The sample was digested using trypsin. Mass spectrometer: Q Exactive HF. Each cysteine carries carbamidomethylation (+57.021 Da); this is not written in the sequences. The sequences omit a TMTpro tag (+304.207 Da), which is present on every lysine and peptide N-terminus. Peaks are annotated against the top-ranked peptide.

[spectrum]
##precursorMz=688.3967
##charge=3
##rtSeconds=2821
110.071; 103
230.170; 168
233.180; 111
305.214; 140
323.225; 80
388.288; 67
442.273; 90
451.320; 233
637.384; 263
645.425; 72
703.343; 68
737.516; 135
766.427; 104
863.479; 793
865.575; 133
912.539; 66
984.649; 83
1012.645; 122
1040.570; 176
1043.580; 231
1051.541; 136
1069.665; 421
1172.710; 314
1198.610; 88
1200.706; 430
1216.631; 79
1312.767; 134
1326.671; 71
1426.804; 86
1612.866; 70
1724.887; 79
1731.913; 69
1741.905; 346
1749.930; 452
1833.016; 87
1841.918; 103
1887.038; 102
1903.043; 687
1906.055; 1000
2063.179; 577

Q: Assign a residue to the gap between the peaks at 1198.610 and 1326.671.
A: A difference of 128.061 is observed; it matches glutamine (Q), residue mass 128.059.

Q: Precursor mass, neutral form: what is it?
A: Neutral mass: 2062.168 Da; formula: (m/z − 1.00728) × 3.

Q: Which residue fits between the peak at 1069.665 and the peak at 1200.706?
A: The distance between the peaks is 131.041, which fits the residue mass of methionine (M), 131.040.

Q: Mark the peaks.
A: 451.320 [y1 +K], 637.384 [y3 +GE], 766.427 [y4 +E], 863.479 [y5 +P], 1051.541 [y7 +GM], 1198.610 [y8 +F], 1326.671 [y9 +Q], 737.516 [b1 +K], 865.575 [b2 +Q], 1012.645 [b3 +F], 1069.665 [b4 +G], 1200.706 [b5 +M], 1426.804 [b7 +PE], 1612.866 [b9 +GE], 984.649 [a3], 1172.710 [a5], 2063.179 [precursor], 305.214 [tag ion]

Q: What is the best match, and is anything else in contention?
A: KQFGMPEGEK, 99%